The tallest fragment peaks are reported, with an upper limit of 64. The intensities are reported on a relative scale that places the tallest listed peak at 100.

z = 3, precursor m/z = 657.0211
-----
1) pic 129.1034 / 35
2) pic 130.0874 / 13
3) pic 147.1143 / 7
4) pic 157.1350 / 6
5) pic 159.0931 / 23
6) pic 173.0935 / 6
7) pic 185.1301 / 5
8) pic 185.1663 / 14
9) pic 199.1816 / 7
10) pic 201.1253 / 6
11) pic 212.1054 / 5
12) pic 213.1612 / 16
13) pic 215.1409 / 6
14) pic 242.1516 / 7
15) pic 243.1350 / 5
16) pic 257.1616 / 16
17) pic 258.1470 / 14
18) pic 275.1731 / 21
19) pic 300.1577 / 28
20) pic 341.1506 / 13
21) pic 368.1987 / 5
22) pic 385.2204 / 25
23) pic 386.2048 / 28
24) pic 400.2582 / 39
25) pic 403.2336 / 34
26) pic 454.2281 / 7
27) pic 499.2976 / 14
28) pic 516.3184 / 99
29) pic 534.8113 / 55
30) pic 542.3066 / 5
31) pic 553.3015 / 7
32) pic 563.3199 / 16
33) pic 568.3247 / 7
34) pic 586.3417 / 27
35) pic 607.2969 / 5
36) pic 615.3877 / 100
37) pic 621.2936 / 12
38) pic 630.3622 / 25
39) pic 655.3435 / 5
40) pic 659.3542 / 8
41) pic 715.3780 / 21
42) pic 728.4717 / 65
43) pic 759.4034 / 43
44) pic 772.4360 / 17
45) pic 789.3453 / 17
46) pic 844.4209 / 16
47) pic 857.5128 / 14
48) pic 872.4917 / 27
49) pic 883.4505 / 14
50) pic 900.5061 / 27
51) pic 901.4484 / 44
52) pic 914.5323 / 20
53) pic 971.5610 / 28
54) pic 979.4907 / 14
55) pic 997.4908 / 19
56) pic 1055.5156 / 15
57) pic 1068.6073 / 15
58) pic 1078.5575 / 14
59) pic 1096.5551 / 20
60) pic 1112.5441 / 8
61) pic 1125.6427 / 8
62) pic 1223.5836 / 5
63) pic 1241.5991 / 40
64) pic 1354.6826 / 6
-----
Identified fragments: y1 +K at 147.1143, y2 +Q at 275.1731, y3 +Q at 403.2336, y4 +I at 516.3184, y5 +V at 615.3877, y6 +L at 728.4717, y7 +E at 857.5128, y8 +G at 914.5323, y9 +G at 971.5610, y10 +P at 1068.6073, y10²⁺ at 534.8113, y11 +G at 1125.6427, y11²⁺ at 563.3199, b4 at 400.2582, b5 +W at 586.3417, b6 +E at 715.3780, b7 +E at 844.4209, b8 +G at 901.4484, b10 +PG at 1055.5156, b11 +G at 1112.5441, b12 +E at 1241.5991, b12²⁺ at 621.2936, b13 +L at 1354.6826, y1-H2O at 129.1034, y1-NH3 at 130.0874, y2-H2O at 257.1616, y2-NH3 at 258.1470, y3-H2O at 385.2204, y3-NH3 at 386.2048, y4-NH3 at 499.2976, b5-H2O at 568.3247, b8-H2O at 883.4505, b12-H2O at 1223.5836, int TA at 173.0935, int LV-CO at 185.1663, int GPG at 212.1054, int LV at 213.1612, int EL-CO at 215.1409, int IQ at 242.1516, int EL at 243.1350, int GEL at 300.1577, int EGPG at 341.1506, int PGGELV at 553.3015, immonium W at 159.0931
Ranked matches:
  KTAVWEEGPGGELVIQQK, probability 0.99
Modified residues: none; Formula: C88H141N23O28; Calculated mass: 1968.0316 Da; Precursor mass error: +5.0 ppm; Explained intensity: 78%; Neutral mass: 1968.041 Da

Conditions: The sample analysed here came from Homo sapiens. Precursor fragmentation: HCD.